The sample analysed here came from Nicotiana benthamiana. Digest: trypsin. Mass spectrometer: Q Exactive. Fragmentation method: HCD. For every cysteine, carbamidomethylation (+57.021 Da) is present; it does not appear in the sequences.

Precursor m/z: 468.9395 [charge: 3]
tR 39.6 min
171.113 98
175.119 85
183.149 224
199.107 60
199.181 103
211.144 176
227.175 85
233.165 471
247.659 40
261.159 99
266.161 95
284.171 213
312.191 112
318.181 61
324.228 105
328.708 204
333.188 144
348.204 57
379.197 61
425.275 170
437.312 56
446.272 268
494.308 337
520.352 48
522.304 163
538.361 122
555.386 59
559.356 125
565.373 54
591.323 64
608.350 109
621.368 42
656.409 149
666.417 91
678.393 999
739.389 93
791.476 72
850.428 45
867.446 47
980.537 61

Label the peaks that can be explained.
y_2 (284.17) | y_4 (494.31) | y_4++ (247.66) | y_5 (608.35) | y_6 (739.39) | y_7 (867.45) | y_8 (980.54) | b_2 (199.11) | b_3 (312.19) | b_4 (425.28) | b_5 (538.36) | b_6 (666.42) | y_2-H2O (266.16) | y_5-NH3 (591.32) | y_7-NH3 (850.43) | b_5-H2O (520.35) | a_2 (171.11) | internal PLL (324.23) | internal PIH (348.20) | internal PLLL (437.31) | internal PLLLQ (565.37)

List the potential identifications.
TPLLLQMNPIHK, firm
Likely co-fragmented peptide: FIGVFLSR (2+), giving y_1 (175.12) | b_2 (261.16) | b_3 (318.18) | y_4 (522.30) | y_5 (621.37) | y_6 (678.39) | y_7 (791.48)